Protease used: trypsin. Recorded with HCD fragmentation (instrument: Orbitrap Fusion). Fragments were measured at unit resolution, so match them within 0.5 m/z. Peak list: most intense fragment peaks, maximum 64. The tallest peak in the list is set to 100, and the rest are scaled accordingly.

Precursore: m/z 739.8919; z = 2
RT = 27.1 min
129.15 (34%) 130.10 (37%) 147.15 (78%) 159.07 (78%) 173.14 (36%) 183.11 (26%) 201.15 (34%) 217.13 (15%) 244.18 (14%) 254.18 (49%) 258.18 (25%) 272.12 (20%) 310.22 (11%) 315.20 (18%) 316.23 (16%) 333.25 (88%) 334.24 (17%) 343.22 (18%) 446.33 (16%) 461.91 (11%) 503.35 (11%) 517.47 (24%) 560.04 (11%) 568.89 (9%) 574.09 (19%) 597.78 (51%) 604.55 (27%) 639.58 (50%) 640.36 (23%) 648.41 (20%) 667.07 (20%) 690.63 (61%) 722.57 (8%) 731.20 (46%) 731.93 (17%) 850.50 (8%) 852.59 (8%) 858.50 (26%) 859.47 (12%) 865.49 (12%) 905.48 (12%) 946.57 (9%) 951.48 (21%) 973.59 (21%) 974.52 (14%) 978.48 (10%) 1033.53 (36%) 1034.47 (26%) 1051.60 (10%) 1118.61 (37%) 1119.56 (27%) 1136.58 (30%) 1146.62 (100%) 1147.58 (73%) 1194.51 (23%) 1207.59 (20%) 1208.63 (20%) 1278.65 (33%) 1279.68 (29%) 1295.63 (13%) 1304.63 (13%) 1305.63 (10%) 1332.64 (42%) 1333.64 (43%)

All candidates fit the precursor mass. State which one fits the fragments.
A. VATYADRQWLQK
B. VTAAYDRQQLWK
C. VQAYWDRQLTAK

VTAAYDRQQLWK, option B.

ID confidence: 0.99
Fragment annotation: 129.15 y1-H2O | 130.10 y1-NH3 | 147.15 y1 | 159.07 imm W | 173.14 a2 | 183.11 b2-H2O | 201.15 b2 | 244.18 a3 | 254.18 b3-H2O | 272.12 b3 | 315.20 a4 or y2-H2O | 333.25 y2 | 343.22 b4 | 446.33 y3 | 517.47 b9++ | 568.89 y8++ | 604.55 y9++ | 667.07 b11++ | 690.63 y11++ | 731.20 prec-H2O++ | 858.50 y6 | 859.47 y6 M+1 | 905.48 b8 | 973.59 y7 | 974.52 y7 M+1 | 1033.53 b9 | 1034.47 b9 M+1 | 1136.58 y8 | 1146.62 b10 | 1147.58 b10 M+1 | 1207.59 y9 | 1278.65 y10 | 1279.68 y10 M+1 | 1332.64 b11 | 1333.64 b11 M+1